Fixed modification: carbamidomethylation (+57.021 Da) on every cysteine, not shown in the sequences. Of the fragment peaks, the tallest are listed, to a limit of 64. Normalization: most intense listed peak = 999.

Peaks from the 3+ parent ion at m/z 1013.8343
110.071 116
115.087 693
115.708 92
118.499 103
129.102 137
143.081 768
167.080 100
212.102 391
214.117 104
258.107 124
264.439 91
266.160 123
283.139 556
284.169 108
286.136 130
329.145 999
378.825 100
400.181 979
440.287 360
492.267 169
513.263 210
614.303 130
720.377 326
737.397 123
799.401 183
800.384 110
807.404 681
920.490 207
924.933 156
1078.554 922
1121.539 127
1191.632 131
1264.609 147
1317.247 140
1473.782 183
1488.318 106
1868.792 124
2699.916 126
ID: [Carbamyl]-VADALTNAVAHVDDMPNALSALSDLHAHK
ID confidence: 90%
Other possibilities: -
Molecular formula: C129H207N39O44S; Precursor error: -2.3 ppm; Cleavages seen: 15 of 28; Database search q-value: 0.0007; Protein: Hemoglobin subunit alpha (HBA1, P69905); Organism: Homo sapiens
Annotated peaks:
| m/z | ion |
|---|---|
| 284.17 | y2 |
| 492.27 | y4 |
| 720.38 | y6 |
| 807.40 | y7 |
| 920.49 | y8 |
| 1078.55 | y10 |
| 1191.63 | y11 |
| 1473.78 | y14 |
| 737.40 | y14++ |
| 143.08 | b1 |
| 214.12 | b2 |
| 329.15 | b3 |
| 400.18 | b4 |
| 513.26 | b5 |
| 614.30 | b6 |
| 799.40 | b8 |
| 924.93 | b18++ |
| 129.10 | y1-H2O |
| 266.16 | y2-H2O |
| 115.09 | a1 |
| 212.10 | internal-PN |
| 258.11 | internal-ADA |
| 283.14 | internal-PNA |
| 110.07 | immonium H |

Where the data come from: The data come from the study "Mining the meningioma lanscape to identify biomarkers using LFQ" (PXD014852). Species: Homo sapiens. Experimental condition: material: brain tumor tissue; clinical group: meningioma. Proteolytic enzyme: trypsin. The instrument was Q Exactive, and the fragmentation method was HCD.